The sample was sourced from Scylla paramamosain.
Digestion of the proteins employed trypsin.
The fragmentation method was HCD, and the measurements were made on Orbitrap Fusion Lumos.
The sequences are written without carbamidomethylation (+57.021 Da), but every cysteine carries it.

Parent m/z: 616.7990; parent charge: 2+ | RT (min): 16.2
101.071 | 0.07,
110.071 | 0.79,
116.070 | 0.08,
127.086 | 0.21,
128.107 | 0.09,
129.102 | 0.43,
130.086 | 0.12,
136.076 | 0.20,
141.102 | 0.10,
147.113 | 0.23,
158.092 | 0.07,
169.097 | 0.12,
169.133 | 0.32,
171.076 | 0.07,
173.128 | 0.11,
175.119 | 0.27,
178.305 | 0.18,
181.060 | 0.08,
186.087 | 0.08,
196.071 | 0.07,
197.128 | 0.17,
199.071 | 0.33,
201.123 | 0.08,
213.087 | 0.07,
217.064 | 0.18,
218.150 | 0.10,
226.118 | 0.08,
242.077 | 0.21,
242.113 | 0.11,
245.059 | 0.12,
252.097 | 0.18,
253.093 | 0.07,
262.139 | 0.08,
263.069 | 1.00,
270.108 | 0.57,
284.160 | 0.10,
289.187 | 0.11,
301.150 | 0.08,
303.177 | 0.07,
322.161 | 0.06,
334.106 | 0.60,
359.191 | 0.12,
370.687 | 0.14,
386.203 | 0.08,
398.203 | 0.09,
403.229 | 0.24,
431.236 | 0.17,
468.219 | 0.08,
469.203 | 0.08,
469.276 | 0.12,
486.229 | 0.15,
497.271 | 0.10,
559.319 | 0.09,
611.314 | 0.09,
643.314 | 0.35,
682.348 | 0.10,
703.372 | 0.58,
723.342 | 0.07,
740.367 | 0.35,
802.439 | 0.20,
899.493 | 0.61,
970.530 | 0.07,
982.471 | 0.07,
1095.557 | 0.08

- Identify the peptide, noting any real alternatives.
  M[+15.9949]DAPVSGGVNAAK (confidence 0.99)

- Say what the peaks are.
  147.113 is y1 | 218.150 is y2 | 289.187 is y3 | 403.229 is y4 | 559.319 is y6 | 703.372 is y8 | 802.439 is y9 | 899.493 is y10 | 970.530 is y11 | 263.069 is b2 | 334.106 is b3 | 129.102 is y1-H2O | 130.086 is y1-NH3 | 201.123 is y2-NH3 | 386.203 is y4-NH3 | 199.071 is b2-CH4SO | 245.059 is b2-H2O | 270.108 is b3-CH4SO | 284.160 is int PVS | 301.150 is int VSGG | 398.203 is int PVSGG | 497.271 is int PVSGGV

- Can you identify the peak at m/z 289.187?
  The signal at m/z 289.187 is annotated y3: the last 3 residues (AAK), charge 1+.

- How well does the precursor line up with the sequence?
  The expected m/z is 616.8006, making the error -2.6 ppm.

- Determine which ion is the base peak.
  m/z 263.069: b2, the first 2 residues (MD), charge 1+.